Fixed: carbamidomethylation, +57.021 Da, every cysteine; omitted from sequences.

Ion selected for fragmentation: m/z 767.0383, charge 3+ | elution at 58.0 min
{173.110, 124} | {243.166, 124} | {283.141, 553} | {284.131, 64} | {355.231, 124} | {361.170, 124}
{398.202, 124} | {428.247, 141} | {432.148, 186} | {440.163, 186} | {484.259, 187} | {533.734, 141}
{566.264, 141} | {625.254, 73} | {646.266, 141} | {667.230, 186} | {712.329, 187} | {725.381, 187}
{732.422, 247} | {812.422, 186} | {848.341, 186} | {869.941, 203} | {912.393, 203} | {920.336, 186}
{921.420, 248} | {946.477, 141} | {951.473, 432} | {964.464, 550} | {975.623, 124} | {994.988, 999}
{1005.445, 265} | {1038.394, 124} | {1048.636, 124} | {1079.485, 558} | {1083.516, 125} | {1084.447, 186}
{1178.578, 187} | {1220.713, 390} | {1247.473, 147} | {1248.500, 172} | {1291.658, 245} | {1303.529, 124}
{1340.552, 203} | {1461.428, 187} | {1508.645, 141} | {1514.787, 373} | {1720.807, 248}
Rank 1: YFSYDCGADFPGIPLAPPRR [high]
Modified residues: only the fixed ones
Formula: C106H151N27O29S
Precursor error: +1.7 ppm
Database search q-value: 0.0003
Order taken from the database: Y1-F2, G7-D9, F10-P14, L15-R20
Assignments:
| m/z | ion |
|---|---|
| 283.141 | a2 |
| 355.231 | y6++ |
| 732.422 | y14++ |
| 812.422 | y15++ |
| 869.941 | y16++ |
| 951.473 | y17++ |
| 994.988 | y18++ |
| 1220.713 | y11 |

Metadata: Species of origin: Mus musculus. Cleaved with trypsin. Spectra were acquired on TripleTOF 5600.